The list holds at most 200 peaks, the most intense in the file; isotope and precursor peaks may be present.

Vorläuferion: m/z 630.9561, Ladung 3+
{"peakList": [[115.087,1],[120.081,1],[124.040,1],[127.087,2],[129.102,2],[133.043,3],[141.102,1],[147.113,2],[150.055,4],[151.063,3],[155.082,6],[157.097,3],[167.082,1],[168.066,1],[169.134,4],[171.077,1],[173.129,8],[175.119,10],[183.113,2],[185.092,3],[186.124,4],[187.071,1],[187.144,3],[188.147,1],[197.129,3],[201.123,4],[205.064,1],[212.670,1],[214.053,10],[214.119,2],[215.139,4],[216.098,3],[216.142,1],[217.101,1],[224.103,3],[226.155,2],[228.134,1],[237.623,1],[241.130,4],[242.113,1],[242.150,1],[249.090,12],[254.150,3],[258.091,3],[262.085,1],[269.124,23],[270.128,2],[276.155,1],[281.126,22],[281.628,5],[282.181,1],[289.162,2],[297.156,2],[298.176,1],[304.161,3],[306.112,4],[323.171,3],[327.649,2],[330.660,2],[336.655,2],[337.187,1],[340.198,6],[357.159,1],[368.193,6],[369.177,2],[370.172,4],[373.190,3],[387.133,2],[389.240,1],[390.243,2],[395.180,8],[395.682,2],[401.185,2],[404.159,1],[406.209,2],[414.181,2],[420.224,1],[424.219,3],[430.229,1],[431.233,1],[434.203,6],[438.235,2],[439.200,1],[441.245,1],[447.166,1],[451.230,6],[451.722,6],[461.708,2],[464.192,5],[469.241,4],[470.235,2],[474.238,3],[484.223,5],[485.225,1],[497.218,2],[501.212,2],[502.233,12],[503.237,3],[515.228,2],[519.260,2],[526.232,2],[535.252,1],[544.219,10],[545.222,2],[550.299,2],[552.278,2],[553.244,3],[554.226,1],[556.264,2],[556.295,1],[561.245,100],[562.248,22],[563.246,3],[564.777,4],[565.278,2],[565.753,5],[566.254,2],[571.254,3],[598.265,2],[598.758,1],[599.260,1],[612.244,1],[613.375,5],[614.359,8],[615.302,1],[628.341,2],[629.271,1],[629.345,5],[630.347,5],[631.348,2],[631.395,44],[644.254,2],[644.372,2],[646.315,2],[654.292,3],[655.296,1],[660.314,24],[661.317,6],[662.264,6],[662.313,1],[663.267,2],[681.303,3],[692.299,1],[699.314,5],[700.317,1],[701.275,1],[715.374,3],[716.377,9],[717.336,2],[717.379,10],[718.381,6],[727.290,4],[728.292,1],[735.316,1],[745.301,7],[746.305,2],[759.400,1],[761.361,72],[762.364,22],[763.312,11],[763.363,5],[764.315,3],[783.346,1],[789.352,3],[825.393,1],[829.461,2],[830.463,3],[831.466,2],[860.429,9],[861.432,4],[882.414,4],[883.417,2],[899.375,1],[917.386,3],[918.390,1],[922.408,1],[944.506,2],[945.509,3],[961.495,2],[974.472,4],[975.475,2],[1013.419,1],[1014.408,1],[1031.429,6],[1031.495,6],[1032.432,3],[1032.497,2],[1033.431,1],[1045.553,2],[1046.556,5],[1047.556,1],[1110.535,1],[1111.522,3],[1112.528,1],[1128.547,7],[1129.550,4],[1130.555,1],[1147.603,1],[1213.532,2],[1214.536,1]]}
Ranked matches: {"TM[+15.9949]GPVC[+57.0215]TPGNVTVPC[+57.0215]ER": "99%"}
Chemical formula: C76H127N23O27S3; Theoretical neutral mass: 1889.8434 Da; Precursor error: +1.6 ppm; Explained intensity: 64%; Cleavages seen: 14 of 16; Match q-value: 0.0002; Precursor neutral mass: 1889.846 Da; Specificity: one end was not made by the enzyme; Residues the ladder does not order: T1-M2, P4-V5
Assignments: 561.25 (y4), 761.36 (y6), 660.31 (y5), 269.12 (internal PGN), 762.36 (y6 iso1), 281.13 (y4²⁺), 562.25 (y4 iso1), 502.23 (b5), 249.09 (b2), 763.31 (b7), 175.12 (y1), 544.22 (y4-NH3), 860.43 (y7), 173.13 (internal VT-CO), 745.30 (b7-H2O), 1128.55 (y10), 1031.43 (b10), 661.32 (y5 iso1), 368.19 (internal PGNV), 662.26 (b6), 1031.50 (y9), 155.08 (internal GP), 699.31 (b7-CH4SO), 484.22 (b5-H2O), 763.36 (y6 iso2), 464.19 (y3), 281.63 (y4²⁺ iso1), 564.78 (y10²⁺), 1129.55 (y10 iso1), 974.47 (y8), 201.12 (internal VT), 186.12 (internal NV-CO), 370.17 (internal TPGN), 306.11 (b3), 469.24 (internal PGNVT), 169.13 (internal PV-CO), 861.43 (y7 iso1), 185.09 (b2-CH4SO), 764.32 (b7 iso1), 474.24 (a5), 1032.43 (b10 iso1), 133.04 (immonium C(cam)), 917.39 (b9), 258.09 (internal PC[+57.0215]), 1111.52 (y10-NH3), 254.15 (internal GPV), 304.16 (y2), 503.24 (b5 iso1), 197.13 (internal PV), 183.11 (internal VT-H2O), 1032.50 (y9 iso1), 746.31 (b7-H2O iso1), 598.27 (b6-CH4SO), 1213.53 (b12-H2O), 270.13 (internal PGN iso1), 401.19 (internal M[+15.9949]GPV), 545.22 (y4-NH3 iso1), 387.13 (internal PC[+57.0215]E), 556.26 (y10-NH3²⁺), 975.48 (y8 iso1), 644.25 (b6-H2O), 330.66 (y5²⁺), 565.28 (y10²⁺ iso1), 663.27 (b6 iso1), 127.09 (internal GP-CO), 414.18 (internal GPVC[+57.0215]), 214.12 (internal NV), 438.24 (b5-CH4SO), 1013.42 (b10-H2O), 700.32 (b7-CH4SO iso1), 1014.41 (b10-NH3), 205.06 (internal M[+15.9949]G), 298.18 (internal TVP), 1112.53 (y10-NH3 iso1), 357.16 (internal PVC[+57.0215]), 735.32 (a7), 1214.54 (b12-H2O iso1), 1033.43 (b10 iso2), 615.30 (y11²⁺), 242.11 (b3-CH4SO), 918.39 (b9 iso1), 262.09 (internal C[+57.0215]T), 1130.56 (y10 iso2), 447.17 (y3-NH3), 1110.54 (y10-H2O), 899.38 (b9-H2O), 485.23 (b5-H2O iso1)

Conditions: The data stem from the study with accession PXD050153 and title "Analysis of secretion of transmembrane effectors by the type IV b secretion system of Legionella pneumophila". Sample origin: Legionella pneumophila. Cleavage enzyme: trypsin. The spectra come from Q Exactive, and fragmentation was by HCD.